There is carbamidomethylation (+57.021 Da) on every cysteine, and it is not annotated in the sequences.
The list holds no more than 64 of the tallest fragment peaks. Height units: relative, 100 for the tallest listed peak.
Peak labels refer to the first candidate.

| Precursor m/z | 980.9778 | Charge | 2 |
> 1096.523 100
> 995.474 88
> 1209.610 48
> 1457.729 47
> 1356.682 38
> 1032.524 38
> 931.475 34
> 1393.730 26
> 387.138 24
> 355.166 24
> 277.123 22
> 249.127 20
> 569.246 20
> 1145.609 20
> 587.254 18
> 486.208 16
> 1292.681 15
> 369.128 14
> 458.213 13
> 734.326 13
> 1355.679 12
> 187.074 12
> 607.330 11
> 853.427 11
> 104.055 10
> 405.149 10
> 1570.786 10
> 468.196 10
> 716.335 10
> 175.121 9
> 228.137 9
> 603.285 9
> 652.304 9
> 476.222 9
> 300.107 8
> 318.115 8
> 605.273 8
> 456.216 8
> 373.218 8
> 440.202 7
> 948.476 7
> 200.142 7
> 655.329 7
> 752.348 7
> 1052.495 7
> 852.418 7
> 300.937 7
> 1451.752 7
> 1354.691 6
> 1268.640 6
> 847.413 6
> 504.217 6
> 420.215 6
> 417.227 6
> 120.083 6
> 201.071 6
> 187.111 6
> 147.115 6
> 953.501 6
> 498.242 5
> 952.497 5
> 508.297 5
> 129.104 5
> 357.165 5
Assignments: y1 +R (175.121); y4 +GYL (508.297); y5 +M(ox) (655.329); y8 +PNE (995.474); y8^2 (498.242); y9 +T (1096.523); y10 +I (1209.610); y11 +F (1356.682); y12 +T (1457.729); b2 +EG (187.074); b3 +M (318.115); b4 +S (405.149); b5 +V (504.217); b6 +T (605.273); y8-CH4SO (931.475); y9-CH4SO (1032.524); y10-CH4SO (1145.609); y11-CH4SO (1292.681); y12-CH4SO (1393.730); b3-H2O (300.107); b4-H2O (387.138); b5-H2O (486.208); b6-H2O (587.254); b7-H2O (734.326); b8-H2O (847.413); a5 (476.222); SV internal (187.111); TF internal (249.127); immonium M (104.055); immonium F (120.083)
Proposed sequence: EGMSVTFITPNEM(ox)GYLR 0.99
PTMs: oxidation on M13
Elemental formula: C85H133N21O28S2
Mass error: +17.3 ppm
Share of listed intensity explained: 68%
Cleavages seen: 11 of 16

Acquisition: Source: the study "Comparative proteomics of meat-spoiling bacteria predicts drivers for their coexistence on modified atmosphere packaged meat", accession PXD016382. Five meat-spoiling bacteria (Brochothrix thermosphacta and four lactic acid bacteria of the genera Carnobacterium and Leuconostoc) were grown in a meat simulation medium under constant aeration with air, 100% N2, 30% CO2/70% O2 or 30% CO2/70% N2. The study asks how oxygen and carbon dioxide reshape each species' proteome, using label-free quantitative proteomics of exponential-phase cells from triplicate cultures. The sample: material: bacterial cells; medium: meat simulation medium; time: exponential growth phase. Proteins were proteolysed with trypsin. Tandem mass spectra were obtained on Q Exactive HF-X by means of HCD fragmentation.